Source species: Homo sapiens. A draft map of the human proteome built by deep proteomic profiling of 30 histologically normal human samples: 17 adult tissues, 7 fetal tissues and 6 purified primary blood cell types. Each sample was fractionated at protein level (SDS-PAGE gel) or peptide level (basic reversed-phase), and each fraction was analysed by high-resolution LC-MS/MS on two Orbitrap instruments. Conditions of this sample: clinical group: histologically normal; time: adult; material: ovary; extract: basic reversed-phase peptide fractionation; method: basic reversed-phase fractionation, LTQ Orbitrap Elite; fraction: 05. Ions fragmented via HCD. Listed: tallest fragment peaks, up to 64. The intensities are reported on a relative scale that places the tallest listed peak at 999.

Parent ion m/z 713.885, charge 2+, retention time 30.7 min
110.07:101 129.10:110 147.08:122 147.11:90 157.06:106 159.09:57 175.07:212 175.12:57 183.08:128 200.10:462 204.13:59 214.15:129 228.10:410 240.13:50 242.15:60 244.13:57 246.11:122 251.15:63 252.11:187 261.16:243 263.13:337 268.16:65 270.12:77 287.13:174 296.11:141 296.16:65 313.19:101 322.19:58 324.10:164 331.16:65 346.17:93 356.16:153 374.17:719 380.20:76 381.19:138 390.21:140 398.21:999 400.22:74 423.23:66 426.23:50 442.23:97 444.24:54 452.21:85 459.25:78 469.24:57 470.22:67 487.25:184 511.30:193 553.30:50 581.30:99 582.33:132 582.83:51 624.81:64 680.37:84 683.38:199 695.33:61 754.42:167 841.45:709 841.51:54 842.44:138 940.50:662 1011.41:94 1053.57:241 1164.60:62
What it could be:
  SSAQIVSATAIHNK (high, 99%)
PTMs: none
Elemental formula: C60H103N19O21
Matched intensity: 68%
Bond coverage: 12 of 13
Precursor neutral mass: 1425.755 Da
Interpreted peaks: 398.21: y3+; 374.17: b4+; 841.45: y8+; 200.10: int(AQ); 228.10: b3-H2O+; 261.16: y2+; 175.07: b2+; 683.38: y6+; 511.30: y4+; 252.11: int(HN); 487.25: b5+; 287.13: int(SAQ); 754.42: y7+; 356.16: b4-H2O+; 381.19: y3-NH3+; 582.33: y5+; 214.15: int(QI-CO); 246.11: b3+; 147.08: a2+; 129.10: y1-H2O+; 157.06: b2-H2O+; 313.19: int(AQI); 110.07: Imm-H; 346.17: a4+; 147.11: y1+; 459.25: a5+; 380.20: y3-H2O+; 400.22: int(SAQI); 470.22: b5-NH3+; 423.23: int(TAIH); 331.16: int(SATA); 251.15: int(IH); 242.15: int(QI); 322.19: int(AIH); 244.13: y2-NH3+; 469.24: b5-H2O+; 582.83: y11-NH3++